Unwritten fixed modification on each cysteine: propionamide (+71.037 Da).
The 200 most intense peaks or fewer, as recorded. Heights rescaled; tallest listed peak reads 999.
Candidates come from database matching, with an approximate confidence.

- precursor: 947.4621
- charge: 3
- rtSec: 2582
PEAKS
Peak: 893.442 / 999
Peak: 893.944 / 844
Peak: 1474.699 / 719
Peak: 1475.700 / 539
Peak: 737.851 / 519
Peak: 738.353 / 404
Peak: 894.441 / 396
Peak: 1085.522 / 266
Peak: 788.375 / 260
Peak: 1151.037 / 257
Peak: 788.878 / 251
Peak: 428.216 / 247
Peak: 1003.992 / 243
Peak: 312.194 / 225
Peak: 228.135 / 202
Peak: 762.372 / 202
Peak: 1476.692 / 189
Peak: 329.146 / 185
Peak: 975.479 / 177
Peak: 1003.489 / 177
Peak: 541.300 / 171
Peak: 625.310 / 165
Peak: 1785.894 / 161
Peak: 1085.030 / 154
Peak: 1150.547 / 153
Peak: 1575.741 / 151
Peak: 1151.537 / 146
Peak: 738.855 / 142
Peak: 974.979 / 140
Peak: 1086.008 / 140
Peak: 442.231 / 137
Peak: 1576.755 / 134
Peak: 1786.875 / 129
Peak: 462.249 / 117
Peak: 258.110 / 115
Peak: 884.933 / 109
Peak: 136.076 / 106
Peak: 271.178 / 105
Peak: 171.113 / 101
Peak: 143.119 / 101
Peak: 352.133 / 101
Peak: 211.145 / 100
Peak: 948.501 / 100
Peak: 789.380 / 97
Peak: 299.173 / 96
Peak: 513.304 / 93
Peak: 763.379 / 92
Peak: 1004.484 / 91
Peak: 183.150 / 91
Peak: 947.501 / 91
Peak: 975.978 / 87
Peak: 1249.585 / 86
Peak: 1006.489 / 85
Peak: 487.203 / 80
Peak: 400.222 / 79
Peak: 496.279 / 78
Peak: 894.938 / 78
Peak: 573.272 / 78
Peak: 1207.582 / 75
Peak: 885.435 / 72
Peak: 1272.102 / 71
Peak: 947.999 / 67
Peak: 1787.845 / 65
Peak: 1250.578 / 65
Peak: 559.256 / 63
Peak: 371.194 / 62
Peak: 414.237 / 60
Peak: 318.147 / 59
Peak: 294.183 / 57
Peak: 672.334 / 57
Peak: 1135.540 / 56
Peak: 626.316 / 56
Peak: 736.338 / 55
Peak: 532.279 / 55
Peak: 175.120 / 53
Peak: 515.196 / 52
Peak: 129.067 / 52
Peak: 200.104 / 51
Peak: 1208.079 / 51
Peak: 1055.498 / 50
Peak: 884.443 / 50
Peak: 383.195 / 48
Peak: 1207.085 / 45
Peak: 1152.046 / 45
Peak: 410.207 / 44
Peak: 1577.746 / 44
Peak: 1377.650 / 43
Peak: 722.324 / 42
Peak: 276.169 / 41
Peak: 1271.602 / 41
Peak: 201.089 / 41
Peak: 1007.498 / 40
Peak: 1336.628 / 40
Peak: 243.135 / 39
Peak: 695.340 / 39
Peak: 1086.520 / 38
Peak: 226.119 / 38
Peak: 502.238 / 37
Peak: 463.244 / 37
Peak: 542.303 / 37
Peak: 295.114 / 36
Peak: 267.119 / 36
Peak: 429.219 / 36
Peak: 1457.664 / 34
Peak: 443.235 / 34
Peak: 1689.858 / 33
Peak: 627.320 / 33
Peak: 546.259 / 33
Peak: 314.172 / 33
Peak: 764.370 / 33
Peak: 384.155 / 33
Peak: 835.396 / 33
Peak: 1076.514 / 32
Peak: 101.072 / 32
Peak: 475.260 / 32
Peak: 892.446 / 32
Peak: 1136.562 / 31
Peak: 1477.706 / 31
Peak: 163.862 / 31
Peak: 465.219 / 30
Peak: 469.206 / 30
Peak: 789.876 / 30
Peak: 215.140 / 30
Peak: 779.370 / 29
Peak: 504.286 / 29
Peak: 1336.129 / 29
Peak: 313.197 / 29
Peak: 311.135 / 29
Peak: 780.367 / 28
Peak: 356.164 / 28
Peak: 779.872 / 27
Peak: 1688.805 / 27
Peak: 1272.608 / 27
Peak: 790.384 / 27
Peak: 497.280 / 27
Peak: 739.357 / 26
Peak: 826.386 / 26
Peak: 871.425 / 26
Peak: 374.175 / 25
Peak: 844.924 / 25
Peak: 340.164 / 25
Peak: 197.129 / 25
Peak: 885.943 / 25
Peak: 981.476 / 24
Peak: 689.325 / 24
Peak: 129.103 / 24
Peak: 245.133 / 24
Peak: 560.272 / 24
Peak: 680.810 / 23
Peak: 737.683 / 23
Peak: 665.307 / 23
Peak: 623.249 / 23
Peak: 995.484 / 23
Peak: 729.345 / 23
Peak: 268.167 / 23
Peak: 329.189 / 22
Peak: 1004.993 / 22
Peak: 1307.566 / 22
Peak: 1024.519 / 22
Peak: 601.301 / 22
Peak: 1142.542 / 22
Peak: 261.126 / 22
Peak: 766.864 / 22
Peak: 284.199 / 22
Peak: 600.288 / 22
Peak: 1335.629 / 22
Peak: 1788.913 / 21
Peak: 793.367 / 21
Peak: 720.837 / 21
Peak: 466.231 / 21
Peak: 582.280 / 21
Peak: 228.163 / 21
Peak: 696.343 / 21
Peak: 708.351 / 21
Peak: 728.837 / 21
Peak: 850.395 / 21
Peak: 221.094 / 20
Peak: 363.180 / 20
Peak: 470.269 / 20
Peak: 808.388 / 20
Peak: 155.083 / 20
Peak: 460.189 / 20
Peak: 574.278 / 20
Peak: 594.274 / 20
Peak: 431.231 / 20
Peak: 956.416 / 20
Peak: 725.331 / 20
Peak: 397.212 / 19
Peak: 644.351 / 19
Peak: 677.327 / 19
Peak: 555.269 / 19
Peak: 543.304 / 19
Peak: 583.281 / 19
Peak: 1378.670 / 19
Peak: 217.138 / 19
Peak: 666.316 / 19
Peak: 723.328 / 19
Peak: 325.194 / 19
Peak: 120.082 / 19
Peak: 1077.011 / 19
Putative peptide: VAGAEIMYGYPITPQNEIMHYWTR [very high]
Theoretical neutral mass: 2839.3462 Da
Mass error: +6.4 ppm
Precursor neutral mass: 2839.364 Da
Cleavage: one end was not made by the enzyme
Peak labels:
175.12  y1
276.17  y2
462.25  y3
625.31  y4
762.37  y5
1006.49  y7
1135.54  y8
1249.59  y9
1377.65  y10
689.33  y10^2
1474.70  y11
737.85  y11^2
1575.74  y12
788.38  y12^2
844.92  y13^2
1785.89  y14
893.44  y14^2
974.98  y15^2
1003.49  y16^2
1085.03  y17^2
1150.55  y18^2
1207.09  y19^2
1271.60  y20^2
1335.63  y22^2
171.11  b2
228.14  b3
299.17  b4
428.22  b5
541.30  b6
672.33  b7
835.40  b8
1055.50  b10
680.81  y10-NH3^2
1457.66  y11-NH3
728.84  y11-H2O^2
729.35  y11-NH3^2
779.37  y12-H2O^2
884.44  y14-H2O^2
884.93  y14-NH3^2
1076.51  y17-NH3^2
410.21  b5-H2O
143.12  a2
271.18  a4
400.22  a5
513.30  a6
644.35  a7
129.07  internal AG
183.15  internal PI-CO
197.13  internal IT-H2O
200.10  internal AGA
201.09  internal AE
211.15  internal PI
215.14  internal IT
217.14  internal IM-CO
221.09  internal YG
226.12  internal PQ
243.14  internal EI
245.13  internal IM
258.11  internal GAE
261.13  internal YP
267.12  internal MY-CO
294.18  internal PIT-H2O
295.11  internal MY
312.19  internal PIT
314.17  internal AEI
318.15  internal GYP
329.15  internal AGAE
340.16  internal PQN
352.13  internal MYG
356.16  internal EIM-H2O
371.19  internal GAEI
374.18  internal EIM
384.16  internal YGY
431.23  internal GYPI
465.22  internal IMYG
469.21  internal PQNE
475.26  internal YPIT
515.20  internal MYGY
101.07  Q immonium
136.08  Y immonium
313.20  internal PIT+i
429.22  b5+i
542.30  b6+i
543.30  b6+2i
626.32  y4+i
627.32  y4+2i
738.35  y11^2+i
738.86  y11^2+2i
739.36  y11^2+3i
763.38  y5+i
779.87  y12-H2O^2+i
780.37  y12-H2O^2+2i
788.88  y12^2+i
789.38  y12^2+2i
789.88  y12^2+3i
885.44  y14-NH3^2+i
885.94  y14-NH3^2+2i
893.94  y14^2+i
894.44  y14^2+2i
894.94  y14^2+3i
975.48  y15^2+i
975.98  y15^2+2i
1003.99  y16^2+i
1007.50  y7+i
1077.01  y17-NH3^2+i
1085.52  y17^2+i
1207.58  y19^2+i
1208.08  y19^2+2i
1250.58  y9+i
1272.10  y20^2+i
1272.61  y20^2+2i
1336.13  y22^2+i
1336.63  y22^2+2i
1475.70  y11+i
1476.69  y11+2i
1477.71  y11+3i
1576.76  y12+i
1577.75  y12+2i

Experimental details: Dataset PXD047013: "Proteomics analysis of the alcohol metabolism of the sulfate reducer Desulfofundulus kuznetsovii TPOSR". Derived from Desulfofundulus sp. TPOSR. The digestion used trypsin. Run on Orbitrap Exploris 480, fragmented with HCD.